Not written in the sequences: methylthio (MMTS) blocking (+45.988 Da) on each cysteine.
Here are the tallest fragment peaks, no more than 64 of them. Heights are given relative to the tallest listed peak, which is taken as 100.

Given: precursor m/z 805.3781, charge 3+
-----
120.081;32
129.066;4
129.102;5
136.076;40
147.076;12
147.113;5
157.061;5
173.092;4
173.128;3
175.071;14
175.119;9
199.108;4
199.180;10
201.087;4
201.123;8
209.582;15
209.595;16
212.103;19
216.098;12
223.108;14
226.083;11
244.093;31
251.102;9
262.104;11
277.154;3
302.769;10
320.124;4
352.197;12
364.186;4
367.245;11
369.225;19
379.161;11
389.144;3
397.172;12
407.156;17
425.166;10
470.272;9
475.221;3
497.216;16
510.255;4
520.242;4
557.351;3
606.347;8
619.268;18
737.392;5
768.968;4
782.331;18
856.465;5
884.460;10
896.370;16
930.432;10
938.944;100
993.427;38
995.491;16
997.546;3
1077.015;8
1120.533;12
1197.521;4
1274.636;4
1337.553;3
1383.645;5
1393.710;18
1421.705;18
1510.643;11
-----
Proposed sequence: SSSYLPLRPSEGFPNYCTPPR (prob. 99%)
PTMs: only the fixed ones
Precursor mass error: -2.9 ppm
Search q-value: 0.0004
Protein match: Keratinocyte proline-rich protein (KPRP, Q5T749)
Residues: 279-299
Organism: Homo sapiens
Measured neutral mass: 2413.112 Da
Peaks accounted for:
175.119,y_1
369.225,y_3
470.272,y_4
619.268,y_5
782.331,y_6
896.370,y_7
993.427,y_8
497.216,y_8 2+
1197.521,y_10
1510.643,y_13
938.944,y_16 2+
995.491,y_17 2+
1077.015,y_18 2+
175.071,b_2
262.104,b_3
425.166,b_4
1274.636,b_12
1421.705,b_13
352.197,y_3-NH3
930.432,y_16-NH3 2+
157.061,b_2-H2O
244.093,b_3-H2O
407.156,b_4-H2O
520.242,b_5-H2O
147.076,a_2
397.172,a_4
1393.710,a_13
199.108,int(TP)
212.103,int(PN)
223.108,int(SY-CO)
251.102,int(SY)
277.154,int(YL)
364.186,int(SYL)
367.245,int(PLR)
120.081,F immonium
136.076,Y immonium

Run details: The study's record names Caenorhabditis elegans and Homo sapiens. Sample conditions: strain: HEK293; material: cells; genotype: HA::AdipoR2 stable expression; extract: anti-HA immunoprecipitate; method: Q Exactive HF, HCD. The protease here was trypsin. Fragmentation: HCD.